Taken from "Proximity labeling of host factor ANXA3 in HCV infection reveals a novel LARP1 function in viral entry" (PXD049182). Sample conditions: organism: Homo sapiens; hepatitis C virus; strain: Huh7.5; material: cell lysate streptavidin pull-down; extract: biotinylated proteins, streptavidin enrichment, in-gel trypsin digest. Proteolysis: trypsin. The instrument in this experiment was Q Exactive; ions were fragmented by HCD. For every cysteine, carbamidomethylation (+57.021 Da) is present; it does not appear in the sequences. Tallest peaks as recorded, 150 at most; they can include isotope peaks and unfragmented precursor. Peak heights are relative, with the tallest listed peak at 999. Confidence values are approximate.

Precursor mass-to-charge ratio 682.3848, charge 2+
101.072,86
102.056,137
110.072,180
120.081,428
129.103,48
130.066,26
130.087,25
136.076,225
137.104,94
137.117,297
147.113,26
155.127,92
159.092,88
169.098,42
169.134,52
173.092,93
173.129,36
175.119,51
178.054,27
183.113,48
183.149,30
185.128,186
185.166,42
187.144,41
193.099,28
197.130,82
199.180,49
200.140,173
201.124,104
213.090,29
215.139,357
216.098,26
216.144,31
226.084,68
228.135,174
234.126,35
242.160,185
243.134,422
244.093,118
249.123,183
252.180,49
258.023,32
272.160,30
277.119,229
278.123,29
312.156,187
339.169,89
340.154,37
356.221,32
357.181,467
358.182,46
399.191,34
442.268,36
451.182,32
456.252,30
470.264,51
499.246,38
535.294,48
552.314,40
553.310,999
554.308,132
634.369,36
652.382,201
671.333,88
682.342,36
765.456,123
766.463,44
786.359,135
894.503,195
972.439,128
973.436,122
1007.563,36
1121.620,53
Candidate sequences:
1) IENLELVPVDSK[Label:13C(6)15N(2)] (99%)
Calculated mass: 1362.7486 Da | Precursor mass error: +4.7 ppm | Intensity explained: 62% | Bond coverage: 10 of 11 | Protein match: Villin-1 (VIL1, P09327) | Residues: 405-416 | Residues the ladder does not order: I1-E2
Ion assignments:
155.127: y1
242.160: y2
456.252: y4
553.310: y5
652.382: y6
765.456: y7
894.503: y8
1121.620: y10
243.134: b2
357.181: b3
470.264: b4
1007.563: b9
137.117: y1-H2O
535.294: y5-H2O
634.369: y6-H2O
552.314: y10-H2O 2+
339.169: b3-H2O
340.154: b3-NH3
215.139: a2
442.268: a4
169.134: VP-CO internal
197.130: VP internal
200.140: NL-CO internal
216.098: EN-CO internal
226.084: EN-H2O internal
228.135: NL internal
244.093: EN internal
312.156: PVD internal
356.221: LEL internal
399.191: PVDS internal
102.056: imm E
216.144: a2 M+1
358.182: b3 M+1
554.308: y5 M+1
766.463: y7 M+1